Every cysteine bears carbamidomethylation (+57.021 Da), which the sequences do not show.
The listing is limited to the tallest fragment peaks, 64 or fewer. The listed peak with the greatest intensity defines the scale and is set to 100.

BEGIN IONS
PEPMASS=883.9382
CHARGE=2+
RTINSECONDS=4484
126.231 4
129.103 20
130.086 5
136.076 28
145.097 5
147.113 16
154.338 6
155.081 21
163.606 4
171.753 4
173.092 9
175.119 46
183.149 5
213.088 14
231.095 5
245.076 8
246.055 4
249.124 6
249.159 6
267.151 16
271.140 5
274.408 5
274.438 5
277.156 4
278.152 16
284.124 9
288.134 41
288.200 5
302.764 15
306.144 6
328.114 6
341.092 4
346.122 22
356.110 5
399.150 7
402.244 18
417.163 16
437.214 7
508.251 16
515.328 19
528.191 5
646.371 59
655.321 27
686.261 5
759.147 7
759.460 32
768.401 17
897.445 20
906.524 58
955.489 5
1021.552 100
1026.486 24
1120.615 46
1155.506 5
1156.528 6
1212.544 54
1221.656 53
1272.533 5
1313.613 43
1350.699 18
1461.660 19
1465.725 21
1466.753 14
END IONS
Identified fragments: 145.097 (a2+) | 155.081 (b2-H2O+) | 173.092 (b2+) | 175.119 (y1+) | 213.088 (internal TE-H2O) | 231.095 (internal TE) | 245.076 (internal ED) | 284.124 (b3-H2O+) | 288.200 (y2+) | 328.114 (internal TED-H2O) | 346.122 (internal TED) | 399.150 (b4-H2O+) | 402.244 (y3+) | 417.163 (b4+) | 515.328 (y4+) | 528.191 (b5-H2O+) | 646.371 (y5+) | 759.460 (y6+) | 906.524 (y7+) | 1021.552 (y8+) | 1120.615 (y9+) | 1221.656 (y10+) | 1350.699 (y11+) | 1461.660 (b13-H2O+) | 1465.725 (y12+)
Candidates:
#1 ATEDETVDFIMLNLR, very high
Modified residues: none
Elemental formula: C76H123N19O27S
Calculated monoisotopic mass: 1765.8557 Da
Bond coverage: 13 of 14
Order not shown by the fragments: A1-T2
Probably co-isolated: ASFFTGEEELFAFDR [z=2] - 306.144 (b3+) | 437.214 (y3+) | 508.251 (y4+) | 655.321 (y5+) | 768.401 (y6+) | 897.445 (y7+) | 1026.486 (y8+) | 1212.544 (y10+)

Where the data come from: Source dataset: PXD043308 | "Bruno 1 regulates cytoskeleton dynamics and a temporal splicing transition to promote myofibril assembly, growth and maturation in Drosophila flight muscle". Biological source: Drosophila melanogaster. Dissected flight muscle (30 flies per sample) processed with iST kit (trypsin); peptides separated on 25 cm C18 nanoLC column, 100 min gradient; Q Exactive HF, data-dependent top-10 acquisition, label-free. Sample details: material: flight muscle. Cleavage enzyme: trypsin. The mass spectrometer used was Q Exactive HF, with HCD as the fragmentation method.